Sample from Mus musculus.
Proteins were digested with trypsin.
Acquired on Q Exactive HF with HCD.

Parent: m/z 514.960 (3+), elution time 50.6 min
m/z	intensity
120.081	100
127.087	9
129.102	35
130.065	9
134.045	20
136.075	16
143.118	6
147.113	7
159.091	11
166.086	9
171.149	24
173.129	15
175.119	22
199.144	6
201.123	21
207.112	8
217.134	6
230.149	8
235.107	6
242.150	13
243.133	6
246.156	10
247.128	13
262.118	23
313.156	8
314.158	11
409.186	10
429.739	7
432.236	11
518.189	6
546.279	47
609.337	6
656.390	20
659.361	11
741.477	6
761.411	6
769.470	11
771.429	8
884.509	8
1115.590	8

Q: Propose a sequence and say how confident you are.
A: VVTKLDDLINWAR - 0.99

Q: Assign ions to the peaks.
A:
| m/z | ion |
|---|---|
| 546.279 | y4 |
| 171.149 | a2 |
| 175.119 | y1 |
| 656.390 | b6 |
| 159.091 | W immonium |
| 659.361 | y5 |
| 432.236 | y3 |
| 246.156 | y2 |
| 1115.590 | y9 |
| 771.429 | b7 |
| 884.509 | b8 |
| 199.144 | b2 |

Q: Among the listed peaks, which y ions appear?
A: y1, y2, y3, y4, y5 and y9.

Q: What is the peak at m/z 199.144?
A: m/z 199.144 is assigned as b2, that is, the first 2 residues (VV), charge 1+.